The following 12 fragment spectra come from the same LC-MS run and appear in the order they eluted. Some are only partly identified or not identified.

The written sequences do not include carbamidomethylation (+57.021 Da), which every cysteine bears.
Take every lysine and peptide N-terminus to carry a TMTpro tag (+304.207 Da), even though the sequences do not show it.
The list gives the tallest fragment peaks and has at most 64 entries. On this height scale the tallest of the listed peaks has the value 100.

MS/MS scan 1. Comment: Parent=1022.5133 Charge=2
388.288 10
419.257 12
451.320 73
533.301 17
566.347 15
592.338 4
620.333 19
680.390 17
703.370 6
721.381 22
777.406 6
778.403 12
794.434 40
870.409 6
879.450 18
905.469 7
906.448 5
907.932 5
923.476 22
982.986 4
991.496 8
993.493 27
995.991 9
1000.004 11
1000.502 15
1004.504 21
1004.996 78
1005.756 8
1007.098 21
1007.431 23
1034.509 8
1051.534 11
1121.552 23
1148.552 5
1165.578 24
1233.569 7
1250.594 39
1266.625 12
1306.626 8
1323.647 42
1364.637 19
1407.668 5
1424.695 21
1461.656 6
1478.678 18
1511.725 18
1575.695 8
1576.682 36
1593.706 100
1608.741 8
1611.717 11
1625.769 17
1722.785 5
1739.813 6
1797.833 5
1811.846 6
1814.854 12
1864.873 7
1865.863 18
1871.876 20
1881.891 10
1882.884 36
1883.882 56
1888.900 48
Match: NNSTGTNQENNDK
Posterior probability: 99%
Competing matches: nothing close
Mods: only the fixed ones; Precursor error: +0.3 ppm; Explained intensity: 62%; Residues the ladder does not order: none
Peaks accounted for: b1 (419.26); y1 (451.32); b2 (533.30); y2 (566.35); a3 (592.34); b3 (620.33); y3 (680.39); b4-H2O (703.37); b4 (721.38); y4-NH3 (777.41); b5 (778.40); y4 (794.43); b6 (879.45); y5-H2O (905.47); y5-NH3 (906.45); y5 (923.48); b7 (993.49); y6-NH3 (1034.51); y6 (1051.53); b8 (1121.55); y7-NH3 (1148.55); y7 (1165.58); b9-NH3 (1233.57); b9 (1250.59); y8 (1266.63); y9-NH3 (1306.63); y9 (1323.65); b10 (1364.64); y10-NH3 (1407.67); y10 (1424.70); b11-NH3 (1461.66); b11 (1478.68); y11 (1511.73); b12-H2O (1575.70); b12-NH3 (1576.68); b12 (1593.71); y12-NH3 (1608.74); y12 (1625.77)

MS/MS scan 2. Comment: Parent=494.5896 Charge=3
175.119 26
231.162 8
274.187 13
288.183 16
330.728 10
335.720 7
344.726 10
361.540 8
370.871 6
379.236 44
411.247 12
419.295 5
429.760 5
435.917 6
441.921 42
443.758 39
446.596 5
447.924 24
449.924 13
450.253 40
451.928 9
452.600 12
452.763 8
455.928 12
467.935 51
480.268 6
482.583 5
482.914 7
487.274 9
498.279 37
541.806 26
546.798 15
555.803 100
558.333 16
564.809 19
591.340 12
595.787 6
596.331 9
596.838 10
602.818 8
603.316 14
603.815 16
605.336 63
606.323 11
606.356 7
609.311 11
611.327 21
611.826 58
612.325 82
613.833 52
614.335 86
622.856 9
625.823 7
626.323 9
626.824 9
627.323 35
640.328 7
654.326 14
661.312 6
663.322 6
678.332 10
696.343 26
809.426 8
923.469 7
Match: RNLS(+79.97)ESHVR
Posterior probability: 99%
Competing matches: nothing close
Mods: phosphorylation on S4; Precursor error: -0.2 ppm; Explained intensity: 40%; Residues the ladder does not order: none
Peaks accounted for: y1 (175.12); b1(2+) (231.16); y2 (274.19); b2(2+) (288.18); b3-H2O(2+) (335.72); b3(2+) (344.73); b4-H3PO4(2+) (379.24); y3 (411.25); b5-H3PO4(2+) (443.76); y4-H2O (480.27); b6-H3PO4(2+) (487.27); y4 (498.28); b7-H3PO4(2+) (555.80); b2-NH3 (558.33); b7-H2O(2+) (595.79); b8-H3PO4(2+) (605.34); y5-H2O (609.31); y5 (627.32); b8(2+) (654.33); y6-H3PO4 (696.34); y7-H3PO4 (809.43); y8-H3PO4 (923.47)

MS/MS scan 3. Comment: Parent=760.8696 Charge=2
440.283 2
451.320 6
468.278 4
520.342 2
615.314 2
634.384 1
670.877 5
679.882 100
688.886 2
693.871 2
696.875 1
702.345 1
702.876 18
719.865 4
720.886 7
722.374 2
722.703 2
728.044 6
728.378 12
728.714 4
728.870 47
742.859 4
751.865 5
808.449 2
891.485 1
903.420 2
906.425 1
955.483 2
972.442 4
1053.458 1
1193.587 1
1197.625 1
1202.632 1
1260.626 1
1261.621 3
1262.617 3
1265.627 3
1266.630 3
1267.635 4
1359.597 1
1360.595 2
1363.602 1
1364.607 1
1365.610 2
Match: YM(+15.99)SSNS(+79.97)K
Posterior probability: 90%
Competing matches: nothing close
Mods: oxidation on M2 and phosphorylation on S6; Precursor error: +0.5 ppm; Explained intensity: 30%; Residues the ladder does not order: S4-N5
Peaks accounted for: a1 (440.28); y1 (451.32); b1 (468.28); y2-H3PO4 (520.34); b2 (615.31); y3-H3PO4 (634.38); b3 (702.35); prec-CH4SO(2+) (728.87); prec-H2O(2+) (751.87); y5-H3PO4 (808.45); b5 (903.42); y5 (906.43); y6-H3PO4 (955.48); b6-H3PO4 (972.44); y6 (1053.46)

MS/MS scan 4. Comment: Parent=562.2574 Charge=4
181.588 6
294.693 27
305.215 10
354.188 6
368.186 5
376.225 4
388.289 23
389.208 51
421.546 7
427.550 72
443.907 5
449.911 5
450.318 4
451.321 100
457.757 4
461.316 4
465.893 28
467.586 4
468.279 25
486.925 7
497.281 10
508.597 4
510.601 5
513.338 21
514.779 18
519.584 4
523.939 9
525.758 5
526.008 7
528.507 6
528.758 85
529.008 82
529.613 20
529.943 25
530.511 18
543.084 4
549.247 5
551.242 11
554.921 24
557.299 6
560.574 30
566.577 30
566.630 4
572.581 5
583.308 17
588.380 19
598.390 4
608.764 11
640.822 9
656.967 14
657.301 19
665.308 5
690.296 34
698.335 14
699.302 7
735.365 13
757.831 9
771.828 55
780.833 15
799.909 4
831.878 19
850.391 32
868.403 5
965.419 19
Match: YS(+79.97)SEDDHNYYHK
Posterior probability: 60%
Competing matches: YSS(+79.97)EDDHNYYHK 40%
Peaks accounted for (top candidate): y2(2+) (294.69); cleaved tag (305.22); y3(2+) (376.23); y6(3+) (389.21); y7(3+) (427.55); y1 (451.32); y4(2+) (457.76); y8(3+) (465.89); b1 (468.28); y5(2+) (514.78); y6(2+) (583.31); y2 (588.38); y7(2+) (640.82); y8(2+) (698.34); b9-H3PO4(2+) (699.30); b10-H3PO4(2+) (780.83); b5-H3PO4 (868.40)

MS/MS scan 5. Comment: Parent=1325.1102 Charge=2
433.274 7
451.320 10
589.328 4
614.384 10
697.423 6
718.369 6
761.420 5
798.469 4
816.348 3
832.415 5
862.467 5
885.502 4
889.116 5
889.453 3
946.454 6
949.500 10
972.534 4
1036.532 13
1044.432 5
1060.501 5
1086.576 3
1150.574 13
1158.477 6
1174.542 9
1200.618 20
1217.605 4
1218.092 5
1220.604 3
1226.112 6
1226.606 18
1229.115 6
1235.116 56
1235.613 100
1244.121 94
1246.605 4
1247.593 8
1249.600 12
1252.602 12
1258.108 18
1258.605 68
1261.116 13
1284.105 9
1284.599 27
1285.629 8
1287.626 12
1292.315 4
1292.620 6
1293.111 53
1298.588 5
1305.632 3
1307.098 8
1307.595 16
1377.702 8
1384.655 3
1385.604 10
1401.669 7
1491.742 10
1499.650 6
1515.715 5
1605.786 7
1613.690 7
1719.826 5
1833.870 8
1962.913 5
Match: QSS(+79.97)ENNNNINNSSTM(+15.99)YK
Posterior probability: 50%
Competing matches: QS(+79.97)SENNNNINNSSTM(+15.99)YK 50%
Peaks accounted for (top candidate): b1 (433.27); y1 (451.32); b3-H3PO4 (589.33); y2 (614.38); y3-CH4SO (697.42); b4-H3PO4 (718.37); y3 (761.42); y4-CH4SO (798.47); b4 (816.35); b5-H3PO4 (832.42); y4 (862.47); y5-CH4SO (885.50); b6-H3PO4 (946.45); y5 (949.50); y6-CH4SO (972.53); y6 (1036.53); b6 (1044.43); b7-H3PO4 (1060.50); y7-CH4SO (1086.58); y7 (1150.57); b7 (1158.48); b8-H3PO4 (1174.54); y8-CH4SO (1200.62); y8-H2O (1246.61); y8-NH3 (1247.59); b9-H3PO4 (1287.63); prec-CH4SO(2+) (1293.11); y9 (1377.70); b9 (1385.60); b10-H3PO4 (1401.67); y10 (1491.74); b10 (1499.65); b11-H3PO4 (1515.72); y11 (1605.79); b11 (1613.69); y12 (1719.83); y13 (1833.87); y14 (1962.91)

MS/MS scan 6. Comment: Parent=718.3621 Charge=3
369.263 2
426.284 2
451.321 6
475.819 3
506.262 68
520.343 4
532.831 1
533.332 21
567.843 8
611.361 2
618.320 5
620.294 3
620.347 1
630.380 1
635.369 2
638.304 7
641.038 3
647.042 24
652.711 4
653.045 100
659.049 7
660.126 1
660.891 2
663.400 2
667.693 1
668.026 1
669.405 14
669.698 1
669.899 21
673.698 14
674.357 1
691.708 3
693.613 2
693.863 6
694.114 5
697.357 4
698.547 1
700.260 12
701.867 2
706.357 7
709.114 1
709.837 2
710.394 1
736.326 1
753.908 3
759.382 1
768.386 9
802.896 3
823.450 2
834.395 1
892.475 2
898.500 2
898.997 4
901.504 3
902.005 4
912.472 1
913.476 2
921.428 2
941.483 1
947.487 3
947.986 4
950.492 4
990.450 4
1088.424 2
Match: KNVDS(+79.97)STDS(+79.97)K
Posterior probability: 98%
Competing matches: nothing close
Mods: phosphorylation on S5 and phosphorylation on S9; Precursor error: +0.4 ppm; Explained intensity: 19%; Residues the ladder does not order: T7-D8
Peaks accounted for: b1(2+) (369.26); b2(2+) (426.28); y1 (451.32); b3(2+) (475.82); y2-H3PO4 (520.34); b4(2+) (533.33); b5-H3PO4(2+) (567.84); b6-H3PO4(2+) (611.36); y2 (618.32); y3-H3PO4 (635.37); b7-H2O(2+) (701.87); b8-H2O(2+) (759.38); b8(2+) (768.39); b9-H3PO4(2+) (802.90); y5-H3PO4 (823.45); y4 (834.40); y5 (921.43); y6-H3PO4 (990.45); y6 (1088.42)

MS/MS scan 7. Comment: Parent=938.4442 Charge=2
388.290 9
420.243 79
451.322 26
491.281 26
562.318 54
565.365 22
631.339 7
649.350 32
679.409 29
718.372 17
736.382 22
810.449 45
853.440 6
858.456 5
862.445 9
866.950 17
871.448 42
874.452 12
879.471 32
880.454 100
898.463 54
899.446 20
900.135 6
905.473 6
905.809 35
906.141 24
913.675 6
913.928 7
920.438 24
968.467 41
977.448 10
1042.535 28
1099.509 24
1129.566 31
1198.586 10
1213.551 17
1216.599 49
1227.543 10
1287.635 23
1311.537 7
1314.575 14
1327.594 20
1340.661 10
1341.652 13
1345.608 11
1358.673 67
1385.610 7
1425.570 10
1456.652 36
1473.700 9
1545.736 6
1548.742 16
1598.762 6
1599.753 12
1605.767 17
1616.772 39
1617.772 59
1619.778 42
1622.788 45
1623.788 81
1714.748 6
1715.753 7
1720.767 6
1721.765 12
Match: DAASSYS(+79.97)MNNK
Posterior probability: 99%
Competing matches: nothing close
Mods: phosphorylation on S7; Precursor error: +0.4 ppm; Explained intensity: 54%; Residues the ladder does not order: none
Peaks accounted for: b1 (420.24); y1 (451.32); b2 (491.28); b3 (562.32); y2 (565.37); b4-H2O (631.34); b4 (649.35); y3 (679.41); b5-H2O (718.37); b5 (736.38); y4 (810.45); a6 (871.45); y5-H3PO4 (879.47); b6 (899.45); b7-H3PO4 (968.47); y5 (977.45); y6-H3PO4 (1042.54); b8-H3PO4 (1099.51); y7-H3PO4 (1129.57); b9-H3PO4 (1213.55); y8-H3PO4 (1216.60); y7 (1227.54); y9-H3PO4 (1287.64); b9 (1311.54); y8 (1314.58); b10-H3PO4 (1327.59); y10-H3PO4 (1358.67); y9 (1385.61); b10 (1425.57); y10 (1456.65)

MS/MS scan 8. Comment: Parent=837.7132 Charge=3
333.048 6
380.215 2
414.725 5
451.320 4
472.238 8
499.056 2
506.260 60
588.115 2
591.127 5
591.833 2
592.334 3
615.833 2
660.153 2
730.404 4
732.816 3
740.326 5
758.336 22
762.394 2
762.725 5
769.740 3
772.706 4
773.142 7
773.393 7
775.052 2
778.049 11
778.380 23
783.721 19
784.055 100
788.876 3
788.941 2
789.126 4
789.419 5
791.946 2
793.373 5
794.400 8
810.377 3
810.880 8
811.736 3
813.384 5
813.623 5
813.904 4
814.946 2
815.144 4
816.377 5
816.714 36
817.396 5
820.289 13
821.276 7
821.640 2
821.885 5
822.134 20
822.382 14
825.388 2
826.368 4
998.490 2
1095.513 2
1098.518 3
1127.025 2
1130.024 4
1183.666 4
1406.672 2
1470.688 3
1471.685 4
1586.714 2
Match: M(+15.99)NLDLNYGNDDS(+79.97)LNNSRR
Posterior probability: 40%
Competing matches: M(+15.99)NLDLNYGNDDSLNNS(+79.97)RR 15%; none of these 45%
Peaks accounted for (top candidate): y6(2+) (380.22); y7-H3PO4(2+) (414.73); y8-H3PO4(2+) (472.24); b4-CH4SO (730.40); b4 (794.40); y14-H3PO4(2+) (810.38); prec-CH4SO(3+) (816.38); b10 (1470.69); b10 isotope (1471.69)

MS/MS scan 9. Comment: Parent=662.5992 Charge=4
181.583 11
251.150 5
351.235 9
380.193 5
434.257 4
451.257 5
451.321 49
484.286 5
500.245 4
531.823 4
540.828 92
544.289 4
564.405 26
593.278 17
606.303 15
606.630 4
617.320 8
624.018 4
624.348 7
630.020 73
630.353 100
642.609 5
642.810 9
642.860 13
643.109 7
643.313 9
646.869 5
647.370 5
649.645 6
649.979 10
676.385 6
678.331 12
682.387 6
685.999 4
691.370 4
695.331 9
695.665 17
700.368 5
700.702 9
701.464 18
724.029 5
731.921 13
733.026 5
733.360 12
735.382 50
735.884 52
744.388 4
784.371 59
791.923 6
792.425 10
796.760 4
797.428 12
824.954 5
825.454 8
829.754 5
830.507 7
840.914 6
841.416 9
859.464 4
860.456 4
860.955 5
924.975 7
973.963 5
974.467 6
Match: ELERS(+79.97)GEVAPDIHEHIK
Posterior probability: 99%
Competing matches: nothing close
Mods: phosphorylation on S5; Precursor error: +0.5 ppm; Explained intensity: 68%; Residues the ladder does not order: L2-E3, R4-S5, G6-E7, P10-D11
Peaks accounted for: IH internal (251.15); y3(2+) (351.24); IHE internal (380.19); b1 (434.26); b5-H3PO4(2+) (451.26); y1 (451.32); y5(2+) (484.29); b5(2+) (500.25); y6-H2O(2+) (531.82); y6(2+) (540.83); b7-H3PO4(2+) (544.29); y2 (564.41); b7(2+) (593.28); b13(3+) (606.63); b8(2+) (642.81); b8(2+) isotope (643.31); y8(2+) (646.87); y8(2+) isotope (647.37); b14(3+) (649.65); b14(3+) isotope (649.98); b3 (676.39); b9(2+) (678.33); y9(2+) (682.39); b15(3+) (695.33); b15(3+) isotope (695.67); y3 (701.46); y10(2+) (731.92); b16(3+) (733.03); b16(3+) isotope (733.36); b11-H3PO4(2+) (735.38); b11-H3PO4(2+) isotope (735.88); b11(2+) (784.37); b12-H3PO4(2+) (791.92); b12-H3PO4(2+) isotope (792.43); y12(2+) (824.95); y12(2+) isotope (825.45); y4 (830.51); b12(2+) (840.91); b12(2+) isotope (841.42); y13-H3PO4(2+) (859.46); b13-H3PO4(2+) (860.46); b13-H3PO4(2+) isotope (860.96); b14-H3PO4(2+) (924.98); b14(2+) (973.96); b14(2+) isotope (974.47)

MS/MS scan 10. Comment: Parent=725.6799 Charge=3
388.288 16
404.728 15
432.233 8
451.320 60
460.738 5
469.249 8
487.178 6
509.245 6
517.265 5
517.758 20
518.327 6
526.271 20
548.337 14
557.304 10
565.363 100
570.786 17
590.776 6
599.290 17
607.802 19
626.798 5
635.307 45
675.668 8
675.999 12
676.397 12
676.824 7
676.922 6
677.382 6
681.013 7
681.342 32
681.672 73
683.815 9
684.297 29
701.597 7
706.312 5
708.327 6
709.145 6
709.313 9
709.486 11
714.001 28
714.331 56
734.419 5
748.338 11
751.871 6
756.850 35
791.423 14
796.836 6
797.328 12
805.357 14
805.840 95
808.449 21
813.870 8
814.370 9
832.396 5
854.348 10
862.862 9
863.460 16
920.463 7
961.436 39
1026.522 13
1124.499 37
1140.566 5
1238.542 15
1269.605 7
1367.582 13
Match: NVS(+79.97)FEYNENENK
Posterior probability: 99%
Competing matches: nothing close
Mods: phosphorylation on S3; Precursor error: +0.0 ppm; Explained intensity: 44%; Residues the ladder does not order: N1-V2, S3-F4, N9-E10
Peaks accounted for: y4(2+) (404.73); y1 (451.32); y5-NH3(2+) (460.74); y5(2+) (469.25); NENE internal (487.18); y6-H2O(2+) (517.27); y6-NH3(2+) (517.76); b2 (518.33); y6(2+) (526.27); y2-NH3 (548.34); y2 (565.36); y7-NH3(2+) (599.29); y7(2+) (607.80); y3-H2O (676.40); y3-NH3 (677.38); b4-H3PO4 (734.42); y4-NH3 (791.42); y4 (808.45); b4 (832.40); b5-H3PO4 (863.46); y5-NH3 (920.46); b5 (961.44); b6-H3PO4 (1026.52); b6 (1124.50); b7-H3PO4 (1140.57); b7 (1238.54); b8-H3PO4 (1269.61); b8 (1367.58)

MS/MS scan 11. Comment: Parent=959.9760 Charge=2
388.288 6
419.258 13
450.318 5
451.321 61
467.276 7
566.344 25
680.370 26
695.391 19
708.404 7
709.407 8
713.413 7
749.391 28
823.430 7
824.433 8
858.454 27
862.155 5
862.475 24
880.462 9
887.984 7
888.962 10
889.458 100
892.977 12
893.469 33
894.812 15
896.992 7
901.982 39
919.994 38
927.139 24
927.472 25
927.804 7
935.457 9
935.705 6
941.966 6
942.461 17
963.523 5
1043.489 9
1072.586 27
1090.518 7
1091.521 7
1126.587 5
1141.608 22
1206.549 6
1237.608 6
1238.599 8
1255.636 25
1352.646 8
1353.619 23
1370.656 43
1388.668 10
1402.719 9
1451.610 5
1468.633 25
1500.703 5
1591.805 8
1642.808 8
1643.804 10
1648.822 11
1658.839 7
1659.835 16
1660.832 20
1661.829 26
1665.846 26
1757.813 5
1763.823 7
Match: NFNS(+79.97)LTYEDK
Posterior probability: 99%
Competing matches: nothing close
Mods: phosphorylation on S4; Precursor error: +0.2 ppm; Explained intensity: 41%; Residues the ladder does not order: F2-N3, L5-T6
Peaks accounted for: b1 (419.26); y1 (451.32); y2 (566.34); b3 (680.37); y3 (695.39); b4-H3PO4 (749.39); y4 (858.45); b5-H3PO4 (862.48); b6-H3PO4 (963.52); b6-H2O (1043.49); y6 (1072.59); b7-H3PO4 (1126.59); y7-H3PO4 (1141.61); b7-H2O (1206.55); b8-H3PO4 (1255.64); b8 (1353.62); b9-H3PO4 (1370.66); y9-H3PO4 (1402.72); b9-NH3 (1451.61); b9 (1468.63); y9 (1500.70)

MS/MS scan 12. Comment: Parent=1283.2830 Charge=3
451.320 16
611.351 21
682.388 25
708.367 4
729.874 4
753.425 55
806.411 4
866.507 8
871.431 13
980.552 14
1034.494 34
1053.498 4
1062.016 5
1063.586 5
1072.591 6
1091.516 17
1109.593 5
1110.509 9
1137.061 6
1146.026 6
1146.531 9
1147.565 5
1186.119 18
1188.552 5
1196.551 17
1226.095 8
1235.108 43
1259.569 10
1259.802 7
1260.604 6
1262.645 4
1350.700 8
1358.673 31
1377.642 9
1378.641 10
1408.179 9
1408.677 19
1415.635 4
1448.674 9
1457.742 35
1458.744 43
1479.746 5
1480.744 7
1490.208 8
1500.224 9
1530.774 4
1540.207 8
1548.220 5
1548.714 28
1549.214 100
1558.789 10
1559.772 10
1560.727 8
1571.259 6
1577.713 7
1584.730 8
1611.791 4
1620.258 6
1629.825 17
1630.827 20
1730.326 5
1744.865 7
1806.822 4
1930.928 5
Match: NAM(+15.99)AYYGPAVVTANGELDIEAS(+79.97)TENIAACK
Posterior probability: 55%
Competing matches: NAM(+15.99)AYYGPAVVTANGELDIEAST(+79.97)ENIAACK 45%
Peaks accounted for (top candidate): y1 (451.32); y2 (611.35); y3 (682.39); b4 (708.37); y4 (753.43); y5 (866.51); b5 (871.43); y6 (980.55); b6 (1034.49); b7 (1091.52); y7 (1109.59); y10-H3PO4 (1350.70); b10 (1358.67); y9 (1377.64); y9 isotope (1378.64); y10 (1448.67); b11 (1457.74); b11 isotope (1458.74); y11-H3PO4 (1479.75); y11-H3PO4 isotope (1480.74); b12 (1558.79); y11 (1577.71); b13 (1629.83); b13 isotope (1630.83)

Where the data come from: Taxon: Plasmodium falciparum 3D7. Sample details: strain: 3D7; material: schizonts; treatment: compound 2 for 2 h then washout for 15 min; extract: phosphopeptides (SMOAC TiO2 and Fe-NTA), high pH reversed-phase fraction; tmt mix: PKG-GFP control, pkg T695A and pkg T695E lines (rapamycin treated), 3 biological x 2 technical replicates; fraction: 4. Proteins were proteolysed with trypsin. Setup: Orbitrap Eclipse, CID.